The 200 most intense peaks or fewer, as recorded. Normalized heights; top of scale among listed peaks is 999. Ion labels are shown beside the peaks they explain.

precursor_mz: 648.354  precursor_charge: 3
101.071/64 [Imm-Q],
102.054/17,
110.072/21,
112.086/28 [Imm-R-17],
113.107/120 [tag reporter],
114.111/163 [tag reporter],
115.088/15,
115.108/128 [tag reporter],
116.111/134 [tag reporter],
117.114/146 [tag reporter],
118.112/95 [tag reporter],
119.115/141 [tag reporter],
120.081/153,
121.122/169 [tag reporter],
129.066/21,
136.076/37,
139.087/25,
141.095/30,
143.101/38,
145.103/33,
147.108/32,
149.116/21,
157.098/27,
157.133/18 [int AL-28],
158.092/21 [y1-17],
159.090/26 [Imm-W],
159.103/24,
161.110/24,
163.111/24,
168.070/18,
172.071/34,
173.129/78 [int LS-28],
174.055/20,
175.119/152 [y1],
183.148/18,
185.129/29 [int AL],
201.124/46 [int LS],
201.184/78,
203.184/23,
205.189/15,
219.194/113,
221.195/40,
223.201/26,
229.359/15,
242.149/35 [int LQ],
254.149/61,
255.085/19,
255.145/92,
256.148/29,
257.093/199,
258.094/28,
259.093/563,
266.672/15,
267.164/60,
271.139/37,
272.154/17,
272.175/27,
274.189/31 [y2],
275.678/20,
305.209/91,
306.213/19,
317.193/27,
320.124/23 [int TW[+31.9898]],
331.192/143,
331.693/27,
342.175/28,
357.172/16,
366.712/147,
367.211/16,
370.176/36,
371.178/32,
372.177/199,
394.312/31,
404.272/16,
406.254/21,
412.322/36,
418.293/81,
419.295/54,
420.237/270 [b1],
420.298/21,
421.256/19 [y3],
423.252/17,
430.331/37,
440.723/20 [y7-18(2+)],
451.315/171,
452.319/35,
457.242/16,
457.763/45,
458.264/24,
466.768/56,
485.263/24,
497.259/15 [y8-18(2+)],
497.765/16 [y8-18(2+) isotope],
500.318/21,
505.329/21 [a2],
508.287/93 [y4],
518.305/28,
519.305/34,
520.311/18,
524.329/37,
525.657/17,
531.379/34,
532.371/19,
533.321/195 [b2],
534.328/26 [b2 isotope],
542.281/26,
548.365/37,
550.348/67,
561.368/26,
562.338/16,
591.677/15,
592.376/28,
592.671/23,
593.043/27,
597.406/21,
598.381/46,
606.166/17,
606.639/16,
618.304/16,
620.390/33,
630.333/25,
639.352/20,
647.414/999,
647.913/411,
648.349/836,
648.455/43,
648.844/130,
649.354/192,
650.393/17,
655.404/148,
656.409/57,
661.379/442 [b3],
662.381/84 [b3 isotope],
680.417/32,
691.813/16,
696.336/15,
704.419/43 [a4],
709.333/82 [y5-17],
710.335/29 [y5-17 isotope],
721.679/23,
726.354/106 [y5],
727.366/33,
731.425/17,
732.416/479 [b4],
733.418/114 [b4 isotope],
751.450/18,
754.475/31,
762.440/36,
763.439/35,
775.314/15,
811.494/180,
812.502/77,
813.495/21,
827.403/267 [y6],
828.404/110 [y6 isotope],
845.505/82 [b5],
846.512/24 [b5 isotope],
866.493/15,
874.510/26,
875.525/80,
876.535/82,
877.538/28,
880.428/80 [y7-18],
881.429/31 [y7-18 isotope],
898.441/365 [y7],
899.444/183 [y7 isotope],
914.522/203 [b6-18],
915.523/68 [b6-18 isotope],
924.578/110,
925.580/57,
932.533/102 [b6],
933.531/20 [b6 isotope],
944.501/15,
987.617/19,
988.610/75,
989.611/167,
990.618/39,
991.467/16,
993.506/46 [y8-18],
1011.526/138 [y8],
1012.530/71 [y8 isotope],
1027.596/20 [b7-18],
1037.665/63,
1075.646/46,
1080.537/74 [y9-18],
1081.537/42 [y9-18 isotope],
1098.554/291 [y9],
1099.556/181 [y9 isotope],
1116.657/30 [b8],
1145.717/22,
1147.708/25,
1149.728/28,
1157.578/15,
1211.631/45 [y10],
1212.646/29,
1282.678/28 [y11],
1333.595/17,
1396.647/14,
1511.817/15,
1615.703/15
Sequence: [+304.2054]-DLQALSLATW[+31.9898]SFVR (confidence 0.90)
Modifications: an iTRAQ 8-plex tag on the N-terminus and dioxidation on W10; Molecular formula: C81[13C]7H139N22[15N]O26; Bonds covered: 13 of 13; Protein: Uncharacterized protein (PHATRDRAFT_26635, B7FV45); Position in protein: 206-219; Protein's organism: Phaeodactylum tricornutum; Neutral mass: 1942.040 Da; Residues the ladder does not order: none

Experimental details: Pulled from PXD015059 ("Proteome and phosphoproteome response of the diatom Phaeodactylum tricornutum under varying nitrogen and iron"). Organism: Phaeodactylum tricornutum. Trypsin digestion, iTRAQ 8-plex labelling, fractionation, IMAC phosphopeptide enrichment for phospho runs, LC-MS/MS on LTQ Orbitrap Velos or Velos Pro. The sample: material: cells. The peptides come from proteins digested with trypsin. Acquisition was done on LTQ Orbitrap Velos.